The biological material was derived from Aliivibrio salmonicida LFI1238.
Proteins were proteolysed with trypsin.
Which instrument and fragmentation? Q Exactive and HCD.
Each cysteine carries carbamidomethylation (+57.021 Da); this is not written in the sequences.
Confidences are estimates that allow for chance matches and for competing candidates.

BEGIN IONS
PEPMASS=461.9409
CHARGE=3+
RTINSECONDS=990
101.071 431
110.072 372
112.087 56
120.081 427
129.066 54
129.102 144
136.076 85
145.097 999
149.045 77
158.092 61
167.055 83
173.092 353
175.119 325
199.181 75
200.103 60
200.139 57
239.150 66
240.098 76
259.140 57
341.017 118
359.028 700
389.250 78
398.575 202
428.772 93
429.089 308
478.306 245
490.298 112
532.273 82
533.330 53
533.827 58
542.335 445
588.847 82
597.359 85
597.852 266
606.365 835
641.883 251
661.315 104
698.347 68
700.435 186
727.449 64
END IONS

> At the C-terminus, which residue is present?
Arginine (R).

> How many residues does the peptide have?
Number of residues: 12.

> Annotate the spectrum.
{"175.119": "y1", "389.250": "y3", "490.298": "y4", "700.435": "y6", "428.772": "y7++", "478.306": "y8++", "542.335": "y9++", "606.365": "y10++", "641.883": "y11++", "173.092": "b2", "158.092": "y1-NH3", "259.140": "y2-NH3", "533.330": "y9-H2O++", "533.827": "y9-NH3++", "597.359": "y10-H2O++", "597.852": "y10-NH3++", "145.097": "a2", "200.103": "internal-AQ", "101.071": "Q immonium", "112.087": "R-NH3 immonium"}

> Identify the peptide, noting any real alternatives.
TAQQVRPITITR
Probability: 0.99

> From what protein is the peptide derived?
Ribonuclease PH (rph, B6EPI9), residues 7 to 18.

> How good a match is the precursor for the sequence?
The calculated m/z comes out at 461.9404, for an error of +1.1 ppm.